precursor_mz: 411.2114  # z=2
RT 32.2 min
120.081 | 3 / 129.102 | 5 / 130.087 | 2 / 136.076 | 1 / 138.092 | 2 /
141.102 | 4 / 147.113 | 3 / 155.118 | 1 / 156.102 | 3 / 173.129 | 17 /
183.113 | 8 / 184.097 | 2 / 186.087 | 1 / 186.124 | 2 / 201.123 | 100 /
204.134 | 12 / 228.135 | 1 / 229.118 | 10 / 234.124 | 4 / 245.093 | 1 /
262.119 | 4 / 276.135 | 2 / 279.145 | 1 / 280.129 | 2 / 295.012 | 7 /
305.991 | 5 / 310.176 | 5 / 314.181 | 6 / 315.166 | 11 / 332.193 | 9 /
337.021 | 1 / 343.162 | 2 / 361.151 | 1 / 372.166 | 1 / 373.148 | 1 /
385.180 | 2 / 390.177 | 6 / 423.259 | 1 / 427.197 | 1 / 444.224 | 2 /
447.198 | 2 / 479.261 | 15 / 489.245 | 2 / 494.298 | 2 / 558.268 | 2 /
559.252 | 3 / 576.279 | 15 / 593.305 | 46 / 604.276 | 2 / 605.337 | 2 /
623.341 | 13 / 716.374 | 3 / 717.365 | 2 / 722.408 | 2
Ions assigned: 147.113 is y1+, 204.134 is y2+, 332.193 is y3+, 479.261 is y4+, 593.305 is y5+, 229.118 is b2+, 343.162 is b3+, 129.102 is y1-H2O+, 130.087 is y1-NH3+, 186.124 is y2-H2O+, 314.181 is y3-H2O+, 576.279 is y5-NH3+, 201.123 is a2+, 315.166 is a3+, 186.087 is internal QG, 228.135 is internal LN, 234.124 is internal NF-CO, 262.119 is internal NF, 276.135 is internal FQ, 390.177 is internal NFQ, 447.198 is internal NFQG, 120.081 is immonium F
ID: DLNFQGK [very strong]
Modifications: none
Precursor error: +0.4 ppm
Share of listed intensity explained: 72%
Bonds covered: 5 of 6
From protein: Phosphatidylinositol 4-phosphate 5-kinase-like protein 1 (PIP5KL1, Q5T9C9)
Organism: Homo sapiens
Measured neutral mass: 820.408 Da
Order taken from the database: D1-L2

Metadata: Sample origin: Homo sapiens. Proteolysis: trypsin. Fragmented using HCD.